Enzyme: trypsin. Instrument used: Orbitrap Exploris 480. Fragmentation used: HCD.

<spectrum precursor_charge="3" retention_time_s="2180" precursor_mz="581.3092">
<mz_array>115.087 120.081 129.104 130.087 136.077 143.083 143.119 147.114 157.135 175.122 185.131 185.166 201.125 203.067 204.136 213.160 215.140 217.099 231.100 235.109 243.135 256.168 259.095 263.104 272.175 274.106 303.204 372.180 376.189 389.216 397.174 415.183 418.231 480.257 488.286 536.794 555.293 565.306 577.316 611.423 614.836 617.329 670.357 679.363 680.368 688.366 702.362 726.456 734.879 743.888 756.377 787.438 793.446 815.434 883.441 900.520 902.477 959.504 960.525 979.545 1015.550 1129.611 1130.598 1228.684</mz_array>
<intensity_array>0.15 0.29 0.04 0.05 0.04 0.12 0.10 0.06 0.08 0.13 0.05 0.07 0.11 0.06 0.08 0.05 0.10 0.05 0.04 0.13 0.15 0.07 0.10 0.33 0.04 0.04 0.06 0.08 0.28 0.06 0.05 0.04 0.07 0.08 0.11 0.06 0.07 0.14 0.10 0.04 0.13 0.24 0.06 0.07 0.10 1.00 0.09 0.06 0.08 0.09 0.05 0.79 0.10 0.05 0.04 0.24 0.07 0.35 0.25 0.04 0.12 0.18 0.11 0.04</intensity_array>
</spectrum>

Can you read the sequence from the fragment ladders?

A precursor at m/z 581.3092 with charge 3+ means a neutral mass of 1740.906 Da.

y ions: C-terminus first, starting mass water plus a proton (19.018):
y1 147.114: +128.096 = K
y2 204.136: +57.022 = G
y3 303.204: +99.068 = V
y4 418.231: +115.027 = D
y5 555.293: +137.062 = H
y6 702.362: +147.069 = F
y7 815.434: +113.072 = L/I
y8 902.477: +87.043 = S
y9 959.504: +57.027 = G
y11 1129.611: +170.107 = a gap that fits A + V, or G + L/I (order open)
y12 1228.684: +99.073 = V
Difference between MH+ and the last y ion: 513.23 = a gap, left open

From the N-terminus, the b series, with one proton (1.007) as its origin:
b2 143.083: +142.076 = maybe A + A
b3 256.168: +113.085 = L/I

b 256.168 plus y 1228.684 differs from the neutral mass plus two protons by 258.07 = maybe E + E

Combined: [142.076 Da]L[258.07 Da]V[170.107 Da]GSLFHDVGK. These steps give only the mass of each gap. Any L could be I.

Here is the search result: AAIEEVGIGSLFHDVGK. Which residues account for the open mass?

The gap of 142.076 is AA, calculated 142.074.
The gap of 258.07 is EE, calculated 258.085.
The gap of 170.107 is GI, calculated 170.106.
Calculated mass 1740.905 Da; observed 1740.906 Da.

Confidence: firm, 99%
Assignments:
mz,ion
147.114,y(1)
204.136,y(2)
303.204,y(3)
418.231,y(4)
555.293,y(5)
702.362,y(6)
815.434,y(7)
902.477,y(8)
959.504,y(9)
480.257,y(9)++
536.794,y(10)++
1129.611,y(11)
565.306,y(11)++
1228.684,y(12)
614.836,y(12)++
679.363,y(13)++
743.888,y(14)++
143.083,b(2)
256.168,b(3)
129.104,y(1)-H2O
130.087,y(1)-NH3
670.357,y(13)-H2O++
734.879,y(14)-H2O++
115.087,a(2)
372.180,int. IEE
415.183,int. EEVG
120.081,imm F
Another precursor seems to contribute: FDIVAEVVDR, 2+, precursor 581.81. Ions: y(1) 175.122, b(2) 263.104, b(3) 376.189, y(3) 389.216, y(4) 488.286, y(5) 617.329, y(6) 688.366, y(7) 787.438, y(8) 900.520, y(9) 1015.550